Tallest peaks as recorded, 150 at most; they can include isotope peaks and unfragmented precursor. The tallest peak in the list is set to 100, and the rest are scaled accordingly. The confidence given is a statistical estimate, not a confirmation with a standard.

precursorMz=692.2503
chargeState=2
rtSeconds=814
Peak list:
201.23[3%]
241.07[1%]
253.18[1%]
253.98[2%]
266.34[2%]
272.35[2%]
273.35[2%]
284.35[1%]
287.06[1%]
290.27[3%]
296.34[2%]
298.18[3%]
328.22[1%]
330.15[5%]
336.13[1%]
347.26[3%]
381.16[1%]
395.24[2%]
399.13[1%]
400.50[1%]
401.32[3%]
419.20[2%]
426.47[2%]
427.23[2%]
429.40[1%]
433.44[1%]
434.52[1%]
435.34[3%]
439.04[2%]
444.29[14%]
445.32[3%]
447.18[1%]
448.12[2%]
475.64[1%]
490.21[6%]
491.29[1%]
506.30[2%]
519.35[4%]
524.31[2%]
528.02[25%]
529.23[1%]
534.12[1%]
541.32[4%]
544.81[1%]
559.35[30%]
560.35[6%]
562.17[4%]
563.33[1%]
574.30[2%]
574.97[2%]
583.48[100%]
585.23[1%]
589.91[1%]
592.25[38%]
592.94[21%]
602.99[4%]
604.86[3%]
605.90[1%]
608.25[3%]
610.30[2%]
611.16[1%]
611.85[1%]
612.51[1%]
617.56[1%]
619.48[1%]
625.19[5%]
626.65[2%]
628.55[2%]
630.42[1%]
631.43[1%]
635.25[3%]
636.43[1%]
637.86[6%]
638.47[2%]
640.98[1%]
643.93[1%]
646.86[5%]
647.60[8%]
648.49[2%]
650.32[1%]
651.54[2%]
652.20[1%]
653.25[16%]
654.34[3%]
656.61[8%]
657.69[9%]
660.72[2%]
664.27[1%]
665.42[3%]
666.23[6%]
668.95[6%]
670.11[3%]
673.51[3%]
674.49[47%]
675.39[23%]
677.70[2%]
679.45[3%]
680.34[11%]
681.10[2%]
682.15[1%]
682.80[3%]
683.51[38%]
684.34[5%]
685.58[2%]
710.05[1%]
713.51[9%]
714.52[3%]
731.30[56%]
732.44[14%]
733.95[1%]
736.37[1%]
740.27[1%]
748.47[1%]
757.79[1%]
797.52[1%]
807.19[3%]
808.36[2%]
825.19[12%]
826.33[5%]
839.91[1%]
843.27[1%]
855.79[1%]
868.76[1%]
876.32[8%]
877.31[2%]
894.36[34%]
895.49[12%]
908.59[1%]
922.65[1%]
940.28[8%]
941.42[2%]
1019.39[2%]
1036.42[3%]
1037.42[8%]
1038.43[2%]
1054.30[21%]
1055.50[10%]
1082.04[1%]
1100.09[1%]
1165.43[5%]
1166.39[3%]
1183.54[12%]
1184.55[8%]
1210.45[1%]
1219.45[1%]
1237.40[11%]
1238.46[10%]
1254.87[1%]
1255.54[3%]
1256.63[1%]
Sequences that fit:
#1 AEEC[Carbamidomethyl]YGDDC[Carbamidomethyl]HK	high, 99%
Molecular formula: C54H78N16O23S2
Precursor error: -0.5 ppm
Backbone bonds with an ion: 9 of 10
Measured neutral mass: 1382.486 Da
Assignments:
b2 201.23
b3 330.15
y3-NH3 427.23
y3 444.29
y3 isotope 445.32
b4 490.21
b4 isotope 491.29
y8²⁺ 528.02
y4-H2O 541.32
y4 559.35
y4 isotope 560.35
y9-H2O²⁺ 583.48
y9²⁺ 592.25
b5-H2O 635.25
b5-H2O isotope 636.43
b5 653.25
b5 isotope 654.34
y10²⁺ 656.61
y5 674.49
y5 isotope 675.39
precursor-H2O²⁺ 683.51
y6 731.30
y6 isotope 732.44
b7-H2O 807.19
b7 825.19
b7 isotope 826.33
y7-H2O 876.32
y7-H2O isotope 877.31
y7 894.36
y7 isotope 895.49
b8 940.28
b8 isotope 941.42
y8-H2O 1036.42
y8-NH3 1037.42
y8-NH3 isotope 1038.43
y8 1054.30
y9-H2O 1165.43
y9 1183.54
y9 isotope 1184.55
b10 1237.40
b10 isotope 1238.46

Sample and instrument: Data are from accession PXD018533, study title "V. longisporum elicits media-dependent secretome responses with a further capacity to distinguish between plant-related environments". Organism(s): Verticillium longisporum. Recorded for this sample: strain: Vl43; material: culture supernatant (exoproteome); medium: simulated xylem medium; time: 4 days in test medium after 4 days pre-culture. Protease: trypsin. Spectra were recorded on LTQ Orbitrap Velos using CID fragmentation. Low-resolution MS/MS; allow 0.5 m/z on fragment masses.